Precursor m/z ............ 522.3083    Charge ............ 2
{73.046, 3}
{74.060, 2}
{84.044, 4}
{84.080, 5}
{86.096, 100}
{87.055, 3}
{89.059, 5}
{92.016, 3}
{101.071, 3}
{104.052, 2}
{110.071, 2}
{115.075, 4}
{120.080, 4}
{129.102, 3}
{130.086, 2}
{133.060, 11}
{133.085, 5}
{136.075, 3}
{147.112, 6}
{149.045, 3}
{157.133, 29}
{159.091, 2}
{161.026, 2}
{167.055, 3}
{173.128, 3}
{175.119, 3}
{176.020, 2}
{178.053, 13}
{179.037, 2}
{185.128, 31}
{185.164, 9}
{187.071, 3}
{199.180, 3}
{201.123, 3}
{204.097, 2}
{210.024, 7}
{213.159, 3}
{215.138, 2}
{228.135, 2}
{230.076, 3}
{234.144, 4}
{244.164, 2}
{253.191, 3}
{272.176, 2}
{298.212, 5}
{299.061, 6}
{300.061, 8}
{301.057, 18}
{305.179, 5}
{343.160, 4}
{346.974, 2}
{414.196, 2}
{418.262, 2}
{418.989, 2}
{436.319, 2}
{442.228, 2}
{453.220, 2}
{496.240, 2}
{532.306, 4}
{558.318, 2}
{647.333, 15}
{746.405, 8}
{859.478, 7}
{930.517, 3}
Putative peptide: IALVDNLASK
Assignment confidence: very strong
PTMs: none
Formula: C46H82N12O15
Calculated mass: 1042.6023 Da
Share of listed intensity explained: 63%
Bond coverage: 9 of 9
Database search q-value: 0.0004
Taxon: Mus musculus
Measured neutral mass: 1042.602 Da
Order taken from the database: none
Fragment ions: 84.080 (imm(K-NH3)) | 86.096 (imm(L/I)) | 87.055 (imm(N)) | 129.102 (y1-H2O) | 130.086 (y1-NH3) | 147.112 (y1) | 157.133 (a2) | 185.128 (b2) | 185.164 (int. LV-CO) | 213.159 (int. LV) | 228.135 (int. NL) | 230.076 (int. DN) | 234.144 (y2) | 298.212 (b3) | 305.179 (y3) | 343.160 (int. DNL) | 414.196 (int. DNLA) | 418.262 (y4) | 442.228 (int. LVDN) | 532.306 (y5) | 647.333 (y6) | 746.405 (y7) | 859.478 (y8) | 930.517 (y9)

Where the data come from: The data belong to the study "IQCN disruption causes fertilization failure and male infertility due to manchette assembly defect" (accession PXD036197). The sample analysed here came from Mus musculus. Recorded for this sample: strain: C57BL/6J; material: testis; time: 8 weeks of age; extract: calmodulin immunoprecipitation eluate. The digestion used trypsin. Spectra from Q Exactive HF. Processing: isotope clusters collapsed and converted to charge 1; other peaks left as measured.